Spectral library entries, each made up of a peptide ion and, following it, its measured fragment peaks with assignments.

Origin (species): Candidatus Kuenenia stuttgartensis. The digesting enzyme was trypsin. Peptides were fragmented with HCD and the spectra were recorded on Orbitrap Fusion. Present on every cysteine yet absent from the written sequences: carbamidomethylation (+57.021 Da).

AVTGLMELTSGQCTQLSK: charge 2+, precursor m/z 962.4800
(143.119) 12 <a2>
(147.114) 8 <y1>
(171.114) 18 <b2>
(173.473) 11
(178.054) 28
(210.027) 11
(234.146) 27 <y2>
(239.177) 10
(261.092) 10 <int. ME>
(272.162) 34 <b3>
(311.173) 21 <b4-H2O>
(329.184) 21 <b4>
(343.199) 23 <int. TQL>
(347.231) 20 <y3>
(374.177) 8 <int. LME>
(397.247) 10
(403.203) 8 <int. TGLM>
(414.273) 28 <a5>
(424.258) 7 <b5-H2O>
(442.268) 31 <b5>
(474.240) 10
(475.290) 12 <y4>
(514.236) 8
(532.246) 11
(573.309) 11 <b6>
(576.338) 15 <y5>
(603.284) 8
(645.331) 8
(702.353) 18 <b7>
(736.370) 24 <y6>
(815.438) 8 <b8>
(864.429) 10 <y7>
(876.393) 8
(921.450) 55 <y8>
(1008.482) 67 <y9>
(1109.531) 100 <y10>
(1222.616) 56 <y11>
(1333.648) 9 <y12-H2O>
(1351.658) 46 <y12>
(1482.699) 39 <y13>
Match probability: 99%

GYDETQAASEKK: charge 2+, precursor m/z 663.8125
(122.029) 28
(122.038) 32
(129.530) 29
(129.534) 27
(129.549) 32
(136.077) 27 <imm Y>
(137.749) 28
(137.771) 33
(137.809) 29
(146.782) 33
(146.842) 33
(147.862) 30
(147.865) 43
(147.868) 31
(156.799) 27
(167.725) 30
(167.740) 29
(167.798) 32
(173.469) 30
(179.939) 27
(179.956) 29
(179.997) 27
(193.098) 100 <a2>
(193.569) 28
(193.583) 27
(208.743) 27
(221.093) 38 <b2>
(225.774) 27
(244.979) 29
(245.079) 29
(266.753) 29
(336.120) 48 <b3>
(491.284) 29 <y4>
(553.773) 30 <y10^2+>
(562.322) 37 <y5>
(633.360) 52 <y6>
(761.420) 38 <y7>
(862.466) 61 <y8>
(991.511) 32 <y9>
(1106.536) 53 <y10>
Match probability: 99%